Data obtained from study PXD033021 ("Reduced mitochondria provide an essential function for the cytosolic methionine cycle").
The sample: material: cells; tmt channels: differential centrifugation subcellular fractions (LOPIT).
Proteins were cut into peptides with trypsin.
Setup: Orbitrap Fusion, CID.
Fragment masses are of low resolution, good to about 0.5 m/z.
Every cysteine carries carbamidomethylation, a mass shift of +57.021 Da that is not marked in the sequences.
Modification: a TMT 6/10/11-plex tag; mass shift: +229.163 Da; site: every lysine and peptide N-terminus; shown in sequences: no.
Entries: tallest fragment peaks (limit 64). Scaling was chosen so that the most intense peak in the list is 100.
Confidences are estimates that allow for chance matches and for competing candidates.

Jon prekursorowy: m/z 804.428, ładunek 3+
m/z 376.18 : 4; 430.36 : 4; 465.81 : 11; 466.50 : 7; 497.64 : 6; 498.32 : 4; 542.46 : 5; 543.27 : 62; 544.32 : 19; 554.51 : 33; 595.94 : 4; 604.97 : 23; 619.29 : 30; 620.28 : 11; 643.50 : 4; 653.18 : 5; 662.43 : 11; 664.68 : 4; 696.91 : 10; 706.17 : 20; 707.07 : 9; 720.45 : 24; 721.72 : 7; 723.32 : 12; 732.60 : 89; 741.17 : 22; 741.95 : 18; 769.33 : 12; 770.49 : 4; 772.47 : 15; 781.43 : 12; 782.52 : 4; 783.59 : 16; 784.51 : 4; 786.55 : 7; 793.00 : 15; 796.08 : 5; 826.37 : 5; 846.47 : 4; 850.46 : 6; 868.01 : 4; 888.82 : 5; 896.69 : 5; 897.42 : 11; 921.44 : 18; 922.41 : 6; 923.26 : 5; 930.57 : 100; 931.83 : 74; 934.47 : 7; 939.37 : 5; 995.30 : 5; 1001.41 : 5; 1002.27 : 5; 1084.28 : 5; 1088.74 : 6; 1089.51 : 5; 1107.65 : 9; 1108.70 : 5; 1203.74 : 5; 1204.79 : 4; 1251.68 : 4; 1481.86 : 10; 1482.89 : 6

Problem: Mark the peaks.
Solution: 376.18 is y3-NH3, 430.36 is b2, 465.81 is y8++, 543.27 is b3, 544.32 is b3 isotope, 554.51 is b9++, 595.94 is b10-H2O++, 604.97 is b10++, 619.29 is y5, 620.28 is y5 isotope, 662.43 is b11++, 696.91 is b12-H2O++, 706.17 is b12++, 720.45 is y6, 732.60 is b13-H2O++, 769.33 is b5, 770.49 is b5 isotope, 826.37 is b6, 846.47 is b15++, 897.42 is b16++, 930.57 is y8, 1088.74 is y10, 1107.65 is b9, 1108.70 is b9 isotope, 1203.74 is y11, 1204.79 is y11 isotope, 1481.86 is b13, 1482.89 is b13 isotope

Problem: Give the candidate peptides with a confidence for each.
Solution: EAIPEGPALTDSAPITPEAFR (99%)

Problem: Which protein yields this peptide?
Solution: Uncharacterized protein (PAPYR_10654, A0ABQ8U5H4), residues 501 to 521.

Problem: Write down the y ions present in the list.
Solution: y5, y6, y8, y10 and y11.

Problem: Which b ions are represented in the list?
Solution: b2, b3, b5, b6, b9, b10, b11, b12, b13, b15 and b16.